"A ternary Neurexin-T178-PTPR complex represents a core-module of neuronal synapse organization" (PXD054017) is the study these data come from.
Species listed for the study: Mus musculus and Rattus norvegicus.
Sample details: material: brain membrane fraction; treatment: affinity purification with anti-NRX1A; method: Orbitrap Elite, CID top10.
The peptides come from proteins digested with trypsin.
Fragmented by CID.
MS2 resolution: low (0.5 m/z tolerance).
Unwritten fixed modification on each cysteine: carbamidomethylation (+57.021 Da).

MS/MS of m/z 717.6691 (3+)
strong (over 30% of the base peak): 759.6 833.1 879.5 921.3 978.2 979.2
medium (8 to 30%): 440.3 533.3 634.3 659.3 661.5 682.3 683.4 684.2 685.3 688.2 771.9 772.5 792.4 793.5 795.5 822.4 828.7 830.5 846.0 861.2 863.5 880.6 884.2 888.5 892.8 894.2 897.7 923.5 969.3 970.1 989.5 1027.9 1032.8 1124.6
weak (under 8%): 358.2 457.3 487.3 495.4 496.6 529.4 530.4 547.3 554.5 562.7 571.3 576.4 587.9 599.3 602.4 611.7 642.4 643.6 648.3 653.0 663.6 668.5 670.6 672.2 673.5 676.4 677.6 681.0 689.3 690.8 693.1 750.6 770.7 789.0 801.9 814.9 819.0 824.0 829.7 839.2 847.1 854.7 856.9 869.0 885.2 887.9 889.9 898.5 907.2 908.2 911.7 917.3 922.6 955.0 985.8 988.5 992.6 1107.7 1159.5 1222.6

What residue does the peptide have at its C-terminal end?
Arginine, written R.

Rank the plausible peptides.
1) GHYEFPVVDDLSSGDTKER - 0.99

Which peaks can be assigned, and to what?
759.6 y14^2, 833.1 y15^2, 879.5 y8, 897.7 y16^2, 792.4 y7, 634.3 b5, 533.3 y4, 830.5 b7, 888.5 y16-H2O^2, 661.5 y12^2, 440.3 y8^2, 880.6 y8 isotope, 793.5 y7 isotope, 487.3 b4, 1159.5 b10, 648.3 y5, 1222.6 y11, 358.2 b3, 992.6 y9

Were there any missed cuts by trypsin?
1 found, after K17.

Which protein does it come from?
UPF0606 protein KIAA1549 (Kiaa1549, Q68FD9, Mus musculus), residues 1532 to 1550; it is shared, with other genes numbering 3.

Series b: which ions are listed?
b3, b4, b5, b7 and b10.